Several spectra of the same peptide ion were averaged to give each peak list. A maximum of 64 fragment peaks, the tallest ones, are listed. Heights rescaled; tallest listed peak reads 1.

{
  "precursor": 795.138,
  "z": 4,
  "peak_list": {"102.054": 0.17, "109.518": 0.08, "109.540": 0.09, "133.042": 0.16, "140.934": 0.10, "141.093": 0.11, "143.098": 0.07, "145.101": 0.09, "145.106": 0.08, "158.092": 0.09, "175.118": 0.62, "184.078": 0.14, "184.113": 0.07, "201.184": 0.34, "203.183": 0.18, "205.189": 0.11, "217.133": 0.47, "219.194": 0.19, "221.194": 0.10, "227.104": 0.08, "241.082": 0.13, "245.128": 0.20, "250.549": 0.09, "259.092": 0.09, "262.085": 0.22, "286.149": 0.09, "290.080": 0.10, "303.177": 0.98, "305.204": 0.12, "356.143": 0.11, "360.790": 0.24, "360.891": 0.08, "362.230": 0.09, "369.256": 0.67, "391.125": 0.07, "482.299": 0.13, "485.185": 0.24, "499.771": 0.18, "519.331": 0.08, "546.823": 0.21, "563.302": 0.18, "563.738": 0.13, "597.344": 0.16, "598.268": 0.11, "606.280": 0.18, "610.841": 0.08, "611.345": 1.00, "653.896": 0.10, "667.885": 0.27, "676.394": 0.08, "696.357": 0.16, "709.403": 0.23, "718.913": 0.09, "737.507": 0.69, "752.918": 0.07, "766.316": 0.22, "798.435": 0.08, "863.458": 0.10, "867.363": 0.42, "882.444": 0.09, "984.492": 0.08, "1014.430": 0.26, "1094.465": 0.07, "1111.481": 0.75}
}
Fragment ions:
175.118,y1
606.280,y5
766.316,y6
867.363,y7
1014.430,y8
1111.481,y9
737.507,b1
369.256,b1^2
482.299,b3^2
546.823,b4^2
611.345,b5^2
667.885,b6^2
798.435,b8^2
984.492,b11^2
158.092,y1-NH3
1094.465,y9-NH3
709.403,b7-H2O^2
217.133,internal PF-CO
227.104,internal PE
241.082,internal EE-H2O
245.128,internal PF
259.092,internal EE
262.085,internal TC(+57.02)
290.080,internal C(+57.02)E
356.143,internal PEE
391.125,internal TC(+57.02)E
485.185,internal PEEE
598.268,internal PEEEI
102.054,immonium E
133.042,immonium C(cam)
Matches:
* (+304.21)-K(+304.21)PEEEITC(+57.02)EENVPFTC(+57.02)SQTDR (near certain)
PTMs: an iTRAQ 8-plex tag on the N-terminus, an iTRAQ 8-plex tag on K1, carbamidomethylation on C8 and carbamidomethylation on C16
Calculated mass: 3176.5216 Da
Bonds covered: 13 of 20
Species: Arabidopsis thaliana
Residues the ladder does not order: P2-E3, T7-C8, E9-N11, S17-D20

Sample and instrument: The analysed material came from Arabidopsis thaliana. Peptide fragmentation: HCD.